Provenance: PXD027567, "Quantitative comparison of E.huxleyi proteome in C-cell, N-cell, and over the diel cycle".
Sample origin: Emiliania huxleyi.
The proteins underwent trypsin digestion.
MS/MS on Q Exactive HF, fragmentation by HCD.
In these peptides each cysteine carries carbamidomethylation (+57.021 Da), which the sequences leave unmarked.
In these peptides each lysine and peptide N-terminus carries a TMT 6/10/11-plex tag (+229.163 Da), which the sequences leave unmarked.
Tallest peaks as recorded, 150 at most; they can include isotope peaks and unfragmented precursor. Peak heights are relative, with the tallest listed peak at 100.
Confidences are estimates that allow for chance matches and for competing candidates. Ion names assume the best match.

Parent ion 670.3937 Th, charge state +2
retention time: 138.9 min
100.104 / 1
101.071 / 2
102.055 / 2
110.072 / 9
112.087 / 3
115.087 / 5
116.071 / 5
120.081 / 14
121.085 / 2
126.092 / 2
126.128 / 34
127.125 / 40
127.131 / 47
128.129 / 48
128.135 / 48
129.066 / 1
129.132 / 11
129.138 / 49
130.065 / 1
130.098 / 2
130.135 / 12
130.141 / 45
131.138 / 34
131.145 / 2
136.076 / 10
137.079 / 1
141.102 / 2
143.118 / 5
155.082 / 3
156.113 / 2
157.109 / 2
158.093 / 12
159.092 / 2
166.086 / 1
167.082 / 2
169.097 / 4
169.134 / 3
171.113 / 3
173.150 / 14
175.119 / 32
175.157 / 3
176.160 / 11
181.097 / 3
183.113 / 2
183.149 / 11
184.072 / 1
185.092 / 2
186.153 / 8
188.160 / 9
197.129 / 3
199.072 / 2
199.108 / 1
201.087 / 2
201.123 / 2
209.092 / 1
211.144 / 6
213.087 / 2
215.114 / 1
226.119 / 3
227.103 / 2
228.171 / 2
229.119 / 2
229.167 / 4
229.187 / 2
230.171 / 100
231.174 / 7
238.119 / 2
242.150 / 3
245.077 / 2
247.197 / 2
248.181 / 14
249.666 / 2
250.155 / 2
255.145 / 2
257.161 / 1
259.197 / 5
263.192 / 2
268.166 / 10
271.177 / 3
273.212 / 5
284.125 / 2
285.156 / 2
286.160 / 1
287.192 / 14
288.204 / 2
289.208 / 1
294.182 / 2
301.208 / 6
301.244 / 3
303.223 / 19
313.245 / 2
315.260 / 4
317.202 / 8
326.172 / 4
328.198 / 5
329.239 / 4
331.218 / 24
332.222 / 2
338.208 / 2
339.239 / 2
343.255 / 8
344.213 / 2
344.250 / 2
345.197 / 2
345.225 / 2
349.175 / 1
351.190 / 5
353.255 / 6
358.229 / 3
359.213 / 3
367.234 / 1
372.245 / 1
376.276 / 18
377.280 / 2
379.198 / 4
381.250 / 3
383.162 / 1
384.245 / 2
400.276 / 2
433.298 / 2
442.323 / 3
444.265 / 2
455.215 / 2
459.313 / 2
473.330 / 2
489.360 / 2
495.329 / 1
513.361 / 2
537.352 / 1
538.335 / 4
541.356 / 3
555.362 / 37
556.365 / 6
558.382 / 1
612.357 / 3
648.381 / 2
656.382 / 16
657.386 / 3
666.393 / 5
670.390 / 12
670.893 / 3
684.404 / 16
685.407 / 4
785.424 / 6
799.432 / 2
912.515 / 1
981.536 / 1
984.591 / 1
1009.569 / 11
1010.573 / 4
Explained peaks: {"175.12": "y1", "288.20": "y2", "345.23": "y3", "555.36": "y5", "684.40": "y6", "799.43": "y7", "912.52": "y8", "1009.57": "y9", "331.22": "b1", "541.36": "b3", "656.38": "b4", "785.42": "b5", "157.11": "y1-H2O", "158.09": "y1-NH3", "271.18": "y2-NH3", "328.20": "y3-NH3", "538.34": "y5-NH3", "666.39": "y6-H2O", "303.22": "a1", "400.28": "a2", "513.36": "a3", "670.39": "prec^2+", "268.17": "int PLG", "326.17": "int PLD", "381.25": "int PLGL", "455.22": "int PLDE", "102.06": "immonium E", "112.09": "immonium R-NH3", "230.17": "intact tag", "126.13": "tag reporter", "127.13": "tag reporter", "127.13": "tag reporter", "128.13": "tag reporter", "128.14": "tag reporter", "129.13": "tag reporter", "129.14": "tag reporter", "130.14": "tag reporter", "130.14": "tag reporter", "131.14": "tag reporter", "131.15": "tag reporter", "231.17": "intact tag 13C", "332.22": "b1 13C", "556.37": "y5 13C", "657.39": "b4 13C", "670.89": "prec^2+ 13C", "685.41": "y6 13C", "1010.57": "y9 13C"}
Best hit: TPLDEPLGLR
Conf.: 0.99
Also possible: none found
Formula: C57[13C]4H103N14[15N]O18
Mass error: +1.4 ppm
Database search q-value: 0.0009
Order taken from the database: P6-L7